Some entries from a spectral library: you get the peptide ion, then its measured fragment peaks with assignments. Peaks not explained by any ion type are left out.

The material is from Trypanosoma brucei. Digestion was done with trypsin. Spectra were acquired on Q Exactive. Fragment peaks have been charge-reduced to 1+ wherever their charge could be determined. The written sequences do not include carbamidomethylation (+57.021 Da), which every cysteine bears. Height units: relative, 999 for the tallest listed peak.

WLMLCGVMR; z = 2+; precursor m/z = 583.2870
159.092 / 299 <W immonium>
175.119 / 140 <y1>
272.176 / 583 <a2>
289.133 / 35 <y2-NH3>
300.171 / 246 <b2>
317.127 / 31 <internal-CGV>
431.212 / 39 <b3>
462.249 / 116 <y4>
622.281 / 252 <y5>
735.365 / 355 <y6>
866.406 / 999 <y7>
979.490 / 241 <y8>
Assignment confidence: 99%